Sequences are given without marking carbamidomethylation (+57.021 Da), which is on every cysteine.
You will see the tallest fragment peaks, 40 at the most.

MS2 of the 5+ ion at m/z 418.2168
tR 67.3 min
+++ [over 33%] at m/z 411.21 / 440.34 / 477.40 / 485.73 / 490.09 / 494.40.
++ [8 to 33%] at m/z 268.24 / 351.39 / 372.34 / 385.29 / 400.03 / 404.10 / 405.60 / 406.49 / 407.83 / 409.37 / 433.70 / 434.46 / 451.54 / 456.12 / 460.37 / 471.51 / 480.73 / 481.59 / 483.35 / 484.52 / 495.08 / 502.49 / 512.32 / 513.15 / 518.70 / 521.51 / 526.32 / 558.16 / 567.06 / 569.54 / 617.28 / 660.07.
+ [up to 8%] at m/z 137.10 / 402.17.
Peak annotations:
m/z 268.24: y2
m/z 502.49: y8^2+
m/z 567.06: y9^2+
m/z 411.21: y10^3+
m/z 660.07: y11^2+
m/z 440.34: y11^3+
m/z 521.51: y13^3+
m/z 526.32: b4
m/z 385.29: b6^2+
m/z 407.83: b10^3+
m/z 137.10: y1-H2O
Peptide call: LK(+8)FENESVEHFANHEIK(+8)
ID confidence: possible, 50%
Competing matches: LK(+8)FENESVEHFANHELK(+8) (possible, 50%)
Mass alone cannot separate the I and L versions.
Observed mass: 2086.048 Da

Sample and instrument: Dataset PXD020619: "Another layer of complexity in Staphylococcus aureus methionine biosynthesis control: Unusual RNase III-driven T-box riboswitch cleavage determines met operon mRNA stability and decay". Sample origin: Staphylococcus aureus subsp. aureus str. Newman. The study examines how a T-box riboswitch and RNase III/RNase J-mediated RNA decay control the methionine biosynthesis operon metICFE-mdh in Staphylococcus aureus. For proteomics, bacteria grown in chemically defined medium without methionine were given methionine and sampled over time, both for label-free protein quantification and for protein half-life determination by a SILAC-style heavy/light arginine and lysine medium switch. Protein cleavage by trypsin. Dissociation method: CID. The fragment scans are low resolution (about ±0.5 m/z).